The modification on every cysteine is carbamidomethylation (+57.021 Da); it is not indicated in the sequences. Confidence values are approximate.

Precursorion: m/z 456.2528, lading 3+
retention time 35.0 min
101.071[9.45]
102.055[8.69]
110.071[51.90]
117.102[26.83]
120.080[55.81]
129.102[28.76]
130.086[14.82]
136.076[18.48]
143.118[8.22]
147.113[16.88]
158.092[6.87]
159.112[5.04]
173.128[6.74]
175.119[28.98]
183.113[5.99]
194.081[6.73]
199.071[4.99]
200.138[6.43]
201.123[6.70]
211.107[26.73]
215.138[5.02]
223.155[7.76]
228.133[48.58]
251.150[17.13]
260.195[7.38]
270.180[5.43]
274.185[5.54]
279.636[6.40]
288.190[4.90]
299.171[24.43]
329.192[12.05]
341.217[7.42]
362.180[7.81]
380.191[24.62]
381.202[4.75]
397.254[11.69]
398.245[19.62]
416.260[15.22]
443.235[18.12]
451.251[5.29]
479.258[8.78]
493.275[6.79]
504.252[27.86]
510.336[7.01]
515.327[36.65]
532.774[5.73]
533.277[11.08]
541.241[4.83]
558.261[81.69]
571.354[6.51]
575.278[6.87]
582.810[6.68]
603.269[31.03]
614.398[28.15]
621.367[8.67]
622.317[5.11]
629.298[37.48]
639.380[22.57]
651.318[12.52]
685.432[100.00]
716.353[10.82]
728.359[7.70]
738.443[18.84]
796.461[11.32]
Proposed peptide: RTANDAVELHIK
Conf.: almost certain
Error: +0.1 ppm; Explained intensity: 37%; Bond coverage: 9 of 11; Species: Homo sapiens; Observed mass: 1365.737 Da
Fragment ions: 147.11 (y1); 260.20 (y2); 397.25 (y3); 510.34 (y4); 639.38 (y5); 738.44 (y6); 329.19 (b3); 443.24 (b4); 558.26 (b5); 279.64 (b5++); 629.30 (b6); 728.36 (b7); 129.10 (y1-H2O); 130.09 (y1-NH3); 621.37 (y5-H2O); 541.24 (b5-NH3); 362.18 (internal ELH-H2O); 380.19 (internal ELH); 479.26 (internal VELH); 493.28 (internal ELHI); 102.06 (imm(E)); 110.07 (imm(H))

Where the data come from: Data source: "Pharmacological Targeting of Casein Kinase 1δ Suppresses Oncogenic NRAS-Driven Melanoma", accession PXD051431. The sample material stems from Homo sapiens. Sample details: material: cells; treatment: bait: FLAG-S-USP46; extract: tandem affinity purification (anti-FLAG then S-protein). The protease used was trypsin. Measured on Q Exactive (HCD).